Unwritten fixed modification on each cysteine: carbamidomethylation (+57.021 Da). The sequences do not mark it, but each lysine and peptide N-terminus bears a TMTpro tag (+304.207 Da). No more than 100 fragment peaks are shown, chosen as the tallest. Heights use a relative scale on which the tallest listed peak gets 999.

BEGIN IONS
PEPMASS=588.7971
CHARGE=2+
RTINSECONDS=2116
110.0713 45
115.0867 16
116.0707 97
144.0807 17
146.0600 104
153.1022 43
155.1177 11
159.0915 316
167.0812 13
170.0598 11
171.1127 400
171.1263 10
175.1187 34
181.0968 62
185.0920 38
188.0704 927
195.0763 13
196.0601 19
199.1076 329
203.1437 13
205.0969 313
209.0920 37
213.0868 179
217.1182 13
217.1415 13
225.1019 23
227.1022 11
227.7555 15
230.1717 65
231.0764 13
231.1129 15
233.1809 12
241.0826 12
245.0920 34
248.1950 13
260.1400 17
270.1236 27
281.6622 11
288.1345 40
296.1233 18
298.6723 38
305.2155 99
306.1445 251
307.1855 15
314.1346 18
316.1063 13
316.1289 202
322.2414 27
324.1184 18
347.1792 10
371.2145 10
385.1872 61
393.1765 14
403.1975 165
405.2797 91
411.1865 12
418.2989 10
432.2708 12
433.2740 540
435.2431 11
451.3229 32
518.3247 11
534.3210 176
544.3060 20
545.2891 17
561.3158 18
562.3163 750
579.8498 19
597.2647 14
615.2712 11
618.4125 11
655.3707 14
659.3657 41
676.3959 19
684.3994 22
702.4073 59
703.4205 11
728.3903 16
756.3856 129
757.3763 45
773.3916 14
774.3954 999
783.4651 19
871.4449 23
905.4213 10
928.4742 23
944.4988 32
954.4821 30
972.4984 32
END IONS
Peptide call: QEPDPTW, 99%
Modified residues: only the fixed ones | Precursor mass error: +1.1 ppm | Backbone bonds with an ion: 6 of 6 | Residues the ladder does not order: none
Peak annotations: b4 at 774.3954, b2 at 562.3163, b1 at 433.2740, int PT-CO at 171.1127, int PT at 199.1076, Imm-W at 159.0915, y1 at 205.0969, y2 at 306.1445, int PD at 213.0868, a2 at 534.3210, y3 at 403.1975, b4-H2O at 756.3856, whole tag at 305.2155, a1 at 405.2797, int PT-H2O at 181.0968, y3-H2O at 385.1872, b4-NH3 at 757.3763, b3 at 659.3657, y2-H2O at 288.1345, int PD-CO at 185.0920, int EP-H2O at 209.0920, a6 at 944.4988, b6 at 972.4984, b6-H2O at 954.4821, b5 at 871.4449, b2-H2O at 544.3060, int DPT at 314.1346, int DPT-H2O at 296.1233, b2-NH3 at 545.2891, y5-H2O at 597.2647, int PDPT at 411.1865, y5 at 615.2712, int EP at 227.1022

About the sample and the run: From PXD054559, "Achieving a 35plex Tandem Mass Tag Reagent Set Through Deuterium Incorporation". The sample was sourced from Homo sapiens. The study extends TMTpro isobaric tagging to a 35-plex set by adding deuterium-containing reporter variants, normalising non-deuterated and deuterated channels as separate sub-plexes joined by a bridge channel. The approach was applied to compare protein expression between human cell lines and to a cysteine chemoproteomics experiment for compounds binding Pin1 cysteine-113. Enzyme used for proteolysis: trypsin. Fragmented by HCD.